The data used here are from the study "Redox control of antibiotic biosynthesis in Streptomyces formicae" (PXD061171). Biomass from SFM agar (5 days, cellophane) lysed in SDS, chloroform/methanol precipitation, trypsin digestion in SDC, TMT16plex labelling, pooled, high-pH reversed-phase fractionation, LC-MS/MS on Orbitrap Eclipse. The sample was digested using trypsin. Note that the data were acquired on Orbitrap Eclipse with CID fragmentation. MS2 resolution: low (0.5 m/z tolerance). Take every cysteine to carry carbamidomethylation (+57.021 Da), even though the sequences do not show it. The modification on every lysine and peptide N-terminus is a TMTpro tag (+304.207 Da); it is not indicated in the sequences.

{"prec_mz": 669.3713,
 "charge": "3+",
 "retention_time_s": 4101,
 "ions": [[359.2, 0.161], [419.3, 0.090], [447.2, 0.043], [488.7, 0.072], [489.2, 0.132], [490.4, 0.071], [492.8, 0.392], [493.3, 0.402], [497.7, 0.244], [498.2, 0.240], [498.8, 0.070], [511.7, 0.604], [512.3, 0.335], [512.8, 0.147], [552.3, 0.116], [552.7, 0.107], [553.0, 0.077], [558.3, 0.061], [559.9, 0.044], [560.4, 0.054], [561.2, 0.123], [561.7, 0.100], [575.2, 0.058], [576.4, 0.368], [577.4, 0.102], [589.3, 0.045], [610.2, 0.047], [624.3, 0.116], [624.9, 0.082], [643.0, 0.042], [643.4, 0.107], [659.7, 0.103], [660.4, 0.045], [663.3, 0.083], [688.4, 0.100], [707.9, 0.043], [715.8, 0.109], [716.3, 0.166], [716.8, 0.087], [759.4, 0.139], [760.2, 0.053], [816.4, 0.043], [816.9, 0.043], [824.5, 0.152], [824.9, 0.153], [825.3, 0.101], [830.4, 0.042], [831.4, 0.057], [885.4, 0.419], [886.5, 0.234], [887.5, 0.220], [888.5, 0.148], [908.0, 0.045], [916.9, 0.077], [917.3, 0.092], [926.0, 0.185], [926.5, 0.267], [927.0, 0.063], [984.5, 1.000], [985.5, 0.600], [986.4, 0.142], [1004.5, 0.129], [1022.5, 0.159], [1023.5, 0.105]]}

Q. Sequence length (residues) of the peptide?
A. The peptide is 17 residues long.

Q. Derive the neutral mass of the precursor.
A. Using (m/z − 1.00728) × 3, the mass is 2005.092 Da.

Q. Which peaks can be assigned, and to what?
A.
mz,ion
359.2,y3
575.2,y5
688.4,y6
759.4,y7
830.4,y8
984.5,y10
493.3,y10^2
561.2,y11^2
715.8,y14^2
489.2,b2
576.4,b3
885.4,b6
1022.5,b7
511.7,b7^2
560.4,b8^2
624.3,b10^2
659.7,b11^2
824.9,b14^2
1004.5,b7-H2O
663.3,precursor-H2O^3
577.4,b3 iso1
760.2,y7 iso1
886.5,b6 iso1
985.5,y10 iso1
1023.5,b7 iso1

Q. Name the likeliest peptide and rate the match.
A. ALSPPDHPGAALTDALR (prob. 99%)

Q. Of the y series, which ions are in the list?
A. y3, y5, y6, y7, y8, y10, y11 and y14.

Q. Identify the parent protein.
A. Monooxygenase (KY5_6676, A0A291QJQ1), residues 526 to 542.

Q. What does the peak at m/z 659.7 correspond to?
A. m/z 659.7 = b11^2; the first 11 residues (ALSPPDHPGAA), charge 2+.

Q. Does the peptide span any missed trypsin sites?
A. No missed sites.